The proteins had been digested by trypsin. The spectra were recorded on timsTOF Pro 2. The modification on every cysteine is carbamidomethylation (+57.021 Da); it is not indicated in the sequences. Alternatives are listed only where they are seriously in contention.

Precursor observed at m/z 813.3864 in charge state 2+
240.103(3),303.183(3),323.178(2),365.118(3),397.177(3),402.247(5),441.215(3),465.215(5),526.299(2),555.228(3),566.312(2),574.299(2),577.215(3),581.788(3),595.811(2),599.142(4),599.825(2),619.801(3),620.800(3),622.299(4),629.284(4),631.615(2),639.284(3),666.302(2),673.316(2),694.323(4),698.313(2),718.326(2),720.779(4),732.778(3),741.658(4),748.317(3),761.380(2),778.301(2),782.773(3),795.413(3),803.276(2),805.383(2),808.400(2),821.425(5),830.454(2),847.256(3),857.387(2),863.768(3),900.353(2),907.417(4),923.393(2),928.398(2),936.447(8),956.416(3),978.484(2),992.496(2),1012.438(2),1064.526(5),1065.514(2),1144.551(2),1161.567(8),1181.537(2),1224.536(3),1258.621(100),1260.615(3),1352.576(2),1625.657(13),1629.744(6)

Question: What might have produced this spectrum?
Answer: [-17.0265]-QQQPPQDQQYVQR [99%]

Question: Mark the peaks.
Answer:
  1258.621 y10
  936.447 y7
  1161.567 y9
  1064.526 y8
  465.215 b4
  402.247 y3
  821.425 y6
  620.800 y10-H2O^2
  1224.536 b10
  303.183 y2
  1144.551 y9-NH3